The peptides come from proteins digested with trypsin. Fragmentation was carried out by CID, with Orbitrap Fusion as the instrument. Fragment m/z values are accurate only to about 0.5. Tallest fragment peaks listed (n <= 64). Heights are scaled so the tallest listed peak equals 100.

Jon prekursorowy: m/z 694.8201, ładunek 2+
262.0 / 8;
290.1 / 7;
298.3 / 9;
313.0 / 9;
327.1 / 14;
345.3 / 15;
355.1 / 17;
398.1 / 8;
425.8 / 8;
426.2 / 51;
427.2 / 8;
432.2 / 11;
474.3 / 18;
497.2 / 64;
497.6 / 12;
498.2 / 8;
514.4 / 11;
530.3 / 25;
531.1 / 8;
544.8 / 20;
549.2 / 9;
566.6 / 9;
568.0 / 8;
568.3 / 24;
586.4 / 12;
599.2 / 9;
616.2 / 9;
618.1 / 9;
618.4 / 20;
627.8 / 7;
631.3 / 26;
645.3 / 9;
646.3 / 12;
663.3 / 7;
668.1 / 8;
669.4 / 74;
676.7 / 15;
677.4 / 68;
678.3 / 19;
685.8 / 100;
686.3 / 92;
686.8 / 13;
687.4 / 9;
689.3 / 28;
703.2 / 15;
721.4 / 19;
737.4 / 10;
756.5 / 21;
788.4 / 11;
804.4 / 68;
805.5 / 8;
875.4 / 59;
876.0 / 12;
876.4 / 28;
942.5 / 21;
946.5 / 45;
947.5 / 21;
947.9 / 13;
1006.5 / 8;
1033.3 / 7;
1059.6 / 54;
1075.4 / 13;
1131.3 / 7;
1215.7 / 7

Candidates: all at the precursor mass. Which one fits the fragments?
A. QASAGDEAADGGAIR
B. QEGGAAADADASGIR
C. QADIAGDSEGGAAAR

B, sequence QEGGAAADADASGIR. The b and y ions that match come to 1 for A, 10 for B and 1 for C.

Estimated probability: 0.99
Explained peaks: 345.3 [y3], 355.1 [b4-NH3], 426.2 [b5-NH3], 427.2 [b5-NH3 M+1], 432.2 [y4], 497.2 [b6-NH3], 514.4 [b6], 568.3 [b7-NH3], 618.4 [y6], 685.8 [prec-H2O²⁺], 689.3 [y7], 804.4 [y8], 805.5 [y8 M+1], 875.4 [y9], 946.5 [y10], 947.5 [y10 M+1]